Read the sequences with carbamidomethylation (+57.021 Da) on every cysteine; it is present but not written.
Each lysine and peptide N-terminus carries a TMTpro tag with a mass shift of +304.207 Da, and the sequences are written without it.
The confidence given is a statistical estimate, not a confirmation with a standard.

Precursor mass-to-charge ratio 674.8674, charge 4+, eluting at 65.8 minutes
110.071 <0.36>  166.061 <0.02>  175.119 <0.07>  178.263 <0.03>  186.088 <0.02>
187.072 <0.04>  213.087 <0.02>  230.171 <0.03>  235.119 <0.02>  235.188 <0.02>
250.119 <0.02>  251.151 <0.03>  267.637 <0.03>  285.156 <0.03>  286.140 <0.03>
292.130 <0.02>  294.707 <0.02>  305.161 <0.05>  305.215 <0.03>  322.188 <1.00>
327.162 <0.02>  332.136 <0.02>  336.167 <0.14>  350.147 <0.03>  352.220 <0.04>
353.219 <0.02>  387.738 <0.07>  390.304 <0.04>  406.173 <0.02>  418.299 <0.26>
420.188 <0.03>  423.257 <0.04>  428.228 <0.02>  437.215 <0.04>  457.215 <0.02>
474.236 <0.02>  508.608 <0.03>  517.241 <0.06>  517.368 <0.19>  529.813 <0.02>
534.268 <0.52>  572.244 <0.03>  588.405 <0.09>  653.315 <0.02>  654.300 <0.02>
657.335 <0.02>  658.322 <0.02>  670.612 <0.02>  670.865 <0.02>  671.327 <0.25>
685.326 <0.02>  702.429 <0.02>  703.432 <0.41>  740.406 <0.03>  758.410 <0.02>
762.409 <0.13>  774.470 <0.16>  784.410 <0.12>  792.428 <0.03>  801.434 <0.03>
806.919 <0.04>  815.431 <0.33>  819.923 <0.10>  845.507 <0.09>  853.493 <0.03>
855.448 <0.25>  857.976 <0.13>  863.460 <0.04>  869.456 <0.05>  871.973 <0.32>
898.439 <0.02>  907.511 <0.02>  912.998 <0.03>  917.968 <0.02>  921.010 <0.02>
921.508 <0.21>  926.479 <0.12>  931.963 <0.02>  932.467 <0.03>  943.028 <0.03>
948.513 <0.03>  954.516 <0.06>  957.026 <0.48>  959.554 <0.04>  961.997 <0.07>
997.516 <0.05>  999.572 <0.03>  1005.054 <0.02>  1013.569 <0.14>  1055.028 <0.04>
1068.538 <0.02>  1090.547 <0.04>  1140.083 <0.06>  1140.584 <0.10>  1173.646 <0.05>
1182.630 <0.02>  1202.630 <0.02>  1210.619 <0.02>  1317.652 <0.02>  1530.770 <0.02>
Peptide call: IVADAANVDGRENLVAIHPDFR, almost certain, 99%
Theoretical neutral mass: 2695.4367 Da; Precursor error: +1.4 ppm; Explained intensity: 88%; Residues the ladder does not order: G10-E12
Marked peaks: y1 175.119 | y2 322.188 | y3 437.215 | y4 534.268 | y4++ 267.637 | y5 671.327 | y5++ 336.167 | y6 784.410 | y7 855.448 | y7++ 428.228 | y8 954.516 | y13++ 762.409 | y13+++ 508.608 | y14++ 819.923 | y15++ 869.456 | y16++ 926.479 | y17++ 961.997 | y18++ 997.516 | y19++ 1055.028 | y20++ 1090.547 | y21++ 1140.083 | b1 418.299 | b2 517.368 | b3 588.405 | b4 703.432 | b5 774.470 | b6 845.507 | b7 959.554 | b9 1173.646 | b12++ 758.410 | b13++ 815.431 | b14++ 871.973 | b15++ 921.508 | b16++ 957.026 | b17++ 1013.569 | b20+++ 792.428 | y2-NH3 305.161 | y3-NH3 420.188 | y4-NH3 517.241 | y5-H2O 653.315 | y5-NH3 654.300 | y5-H2O++ 327.162 | y16-NH3++ 917.968 | b13-NH3++ 806.919 | b14-NH3++ 863.460 | b15-NH3++ 912.998 | b16-NH3++ 948.513 | b17-NH3++ 1005.054 | a1 390.304 | prec-NH3++++ 670.612 | AN internal 186.088 | AD internal 187.072 | PD internal 213.087 | HP internal 235.119 | IH internal 251.151 | ANV internal 285.156 | VAD internal 286.140 | HPD internal 350.147 | GREN internal 457.215 | imm(H) 110.071 | tag ion 305.215 | prec-NH3++++ M+1 670.865 | y21++ M+1 1140.584

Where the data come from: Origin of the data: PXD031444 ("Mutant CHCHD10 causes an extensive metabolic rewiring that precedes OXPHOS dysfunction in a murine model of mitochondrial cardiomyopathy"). Species of origin: Mus musculus. Cleavage enzyme: trypsin. Instrument used: Orbitrap Fusion Lumos. Fragmentation used: HCD.